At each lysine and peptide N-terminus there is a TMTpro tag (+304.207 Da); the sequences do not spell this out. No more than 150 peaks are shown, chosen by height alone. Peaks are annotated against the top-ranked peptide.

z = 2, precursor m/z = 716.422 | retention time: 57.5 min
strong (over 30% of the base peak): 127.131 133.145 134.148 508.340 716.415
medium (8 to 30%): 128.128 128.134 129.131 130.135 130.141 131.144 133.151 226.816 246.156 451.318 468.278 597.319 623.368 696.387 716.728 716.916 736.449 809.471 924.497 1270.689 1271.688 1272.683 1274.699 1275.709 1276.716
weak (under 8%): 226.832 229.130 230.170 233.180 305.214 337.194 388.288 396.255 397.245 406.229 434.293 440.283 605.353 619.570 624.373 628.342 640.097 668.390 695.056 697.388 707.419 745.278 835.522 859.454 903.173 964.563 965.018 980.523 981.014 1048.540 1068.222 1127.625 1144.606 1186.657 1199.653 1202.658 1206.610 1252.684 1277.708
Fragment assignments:
* 451.318 = y1+
* 508.340 = y2+
* 623.368 = y3+
* 736.449 = y4+
* 835.522 = y5+
* 964.563 = y6+
* 468.278 = b1+
* 597.319 = b2+
* 696.387 = b3+
* 809.471 = b4+
* 924.497 = b5+
* 434.293 = y1-NH3+
* 605.353 = y3-H2O+
* 440.283 = a1+
* 668.390 = a3+
* 707.419 = prec-H2O++
* 716.415 = prec++
* 305.214 = tag ion
* 127.131 = reporter
* 128.128 = reporter
* 128.134 = reporter
* 129.131 = reporter
* 130.135 = reporter
* 130.141 = reporter
* 131.144 = reporter
* 133.145 = reporter
* 133.151 = reporter
* 134.148 = reporter
* 624.373 = y3+ isotope
* 697.388 = b3+ isotope
* 716.916 = prec++ isotope
Hits: {"YEVLN[Deamidated]GK": 0.99}
Modified residues: deamidation on N5
Molecular formula: C53[13C]14H108N10[15N]4O19
Species: Bdellovibrio bacteriovorus
Order not fixed by the main ion series: none

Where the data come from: enzyme=trypsin. The instrument in this experiment was Orbitrap Fusion Lumos.